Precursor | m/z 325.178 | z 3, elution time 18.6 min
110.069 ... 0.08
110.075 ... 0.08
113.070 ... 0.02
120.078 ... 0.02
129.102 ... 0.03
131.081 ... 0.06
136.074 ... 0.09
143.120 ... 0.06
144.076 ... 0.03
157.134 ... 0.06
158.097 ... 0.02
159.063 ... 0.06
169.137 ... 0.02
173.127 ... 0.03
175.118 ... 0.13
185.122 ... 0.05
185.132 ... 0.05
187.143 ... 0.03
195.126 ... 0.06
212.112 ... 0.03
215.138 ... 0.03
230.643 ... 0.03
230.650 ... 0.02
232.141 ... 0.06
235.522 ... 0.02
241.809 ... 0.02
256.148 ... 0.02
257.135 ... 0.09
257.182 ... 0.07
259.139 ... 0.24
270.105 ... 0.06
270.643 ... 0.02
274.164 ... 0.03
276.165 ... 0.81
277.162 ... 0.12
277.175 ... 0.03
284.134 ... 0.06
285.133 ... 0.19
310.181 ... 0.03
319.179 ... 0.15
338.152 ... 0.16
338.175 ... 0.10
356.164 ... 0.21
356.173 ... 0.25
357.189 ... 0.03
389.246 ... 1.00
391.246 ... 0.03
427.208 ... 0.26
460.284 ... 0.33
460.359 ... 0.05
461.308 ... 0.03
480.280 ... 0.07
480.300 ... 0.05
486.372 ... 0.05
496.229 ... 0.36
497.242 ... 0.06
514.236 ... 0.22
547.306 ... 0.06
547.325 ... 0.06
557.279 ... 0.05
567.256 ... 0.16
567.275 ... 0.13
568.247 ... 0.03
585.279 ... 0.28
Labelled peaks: 175.118: y1 +R; 276.165: y2 +T; 389.246: y3 +I; 195.126: y3++; 460.284: y4 +A; 230.650: y4++; 547.325: y5 +S; 274.164: y5++; 285.133: b2 +HF; 356.173: b3 +A; 427.208: b4 +A; 514.236: b5 +S; 585.279: b6 +A; 158.097: y1-NH3; 259.139: y2-NH3; 338.152: b3-H2O; 496.229: b5-H2O; 567.275: b6-H2O; 284.134: b6-H2O++; 257.135: a2; 557.279: a6; 319.179: precursor-H2O+++; 157.134: internal-AI-CO; 185.132: internal-AI; 187.143: internal-IT-CO; 215.138: internal-IT; 110.069: imm. H; 120.078: imm. F
Shortlist:
  HFAASAITR [99%]
PTMs: none
Calculated monoisotopic mass: 972.5141 Da
Intensity explained: 73%
Bond coverage: 7 of 8
Stretches of unproven order: H1-F2

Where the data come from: This one is from Vitis vinifera. Recorded for this sample: material: leaf apoplastic fluid; extract: apoplastic proteins, methanol/ammonium acetate precipitated, in-gel trypsin digest. The protease here was trypsin. The instrument used was TripleTOF 6600.